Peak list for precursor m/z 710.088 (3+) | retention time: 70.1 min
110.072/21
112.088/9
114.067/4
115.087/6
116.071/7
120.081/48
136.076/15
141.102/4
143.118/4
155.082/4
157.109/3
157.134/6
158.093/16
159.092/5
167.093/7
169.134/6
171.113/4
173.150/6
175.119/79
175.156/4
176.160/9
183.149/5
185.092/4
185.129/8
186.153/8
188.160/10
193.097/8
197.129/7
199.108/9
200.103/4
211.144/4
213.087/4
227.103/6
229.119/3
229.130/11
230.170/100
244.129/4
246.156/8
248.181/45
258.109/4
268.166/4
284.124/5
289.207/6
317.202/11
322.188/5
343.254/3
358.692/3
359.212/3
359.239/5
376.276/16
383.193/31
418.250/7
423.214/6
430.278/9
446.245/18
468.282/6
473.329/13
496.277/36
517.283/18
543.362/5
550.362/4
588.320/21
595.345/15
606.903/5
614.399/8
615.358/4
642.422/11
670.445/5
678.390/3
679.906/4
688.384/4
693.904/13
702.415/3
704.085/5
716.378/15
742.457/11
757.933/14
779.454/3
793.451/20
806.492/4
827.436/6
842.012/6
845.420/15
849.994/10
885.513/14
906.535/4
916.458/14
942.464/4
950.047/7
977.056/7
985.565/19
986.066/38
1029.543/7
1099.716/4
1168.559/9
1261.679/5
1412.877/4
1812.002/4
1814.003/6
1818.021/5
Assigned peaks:
175.12 y1 +R
246.16 y2 +A
359.24 y3 +L
430.28 y4 +A
543.36 y5 +I
614.40 y6 +A
742.46 y7 +Q
1099.72 y8 +K(+229.16)
550.36 y8++
606.90 y9++ +L
642.42 y10++ +A
1412.88 y11 +E
806.49 y13++ +AQ
842.01 y14++ +A
906.54 y15++ +E
317.20 b1 +(+229.16)-S
446.25 b2 +E
517.28 b3 +A
588.32 b4 +A
716.38 b5 +Q
845.42 b6 +E
916.46 b7 +A
1029.54 b8 +L
693.90 b9++ +K(+229.16)
757.93 b10++ +Q
793.45 b11++ +A
849.99 b12++ +I
885.51 b13++ +A
157.11 y1-H2O
158.09 y1-NH3
229.13 y2-NH3
289.21 a1
418.25 a2
688.38 a5
704.09 precursor-H2O+++
670.45 int ALK(+229.16)Q
112.09 imm(R-NH3)
230.17 tag ion
Leading candidate: (+229.16)-SEAAQEALK(+229.16)QAIALAR
ID confidence: confident
PTMs: a TMT 6/10/11-plex tag on the N-terminus and a TMT 6/10/11-plex tag on K9 | Formula: C87[13C]8H164N24[15N]2O28 | Monoisotopic mass: 2127.2417 Da

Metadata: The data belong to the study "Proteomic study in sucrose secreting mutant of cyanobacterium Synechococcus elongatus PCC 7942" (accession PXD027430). Species: Synechococcus elongatus PCC 7942 = FACHB-805. Proteomic analysis of a Synechococcus elongatus PCC 7942 strain engineered for inducible sucrose secretion, to see how sucrose export changes the proteome. Samples were TMT-labelled and pooled, so the single run holds several conditions mixed together. Recorded for this sample: strain: PCC 7942. The digesting enzyme was trypsin. MS used: Q Exactive HF.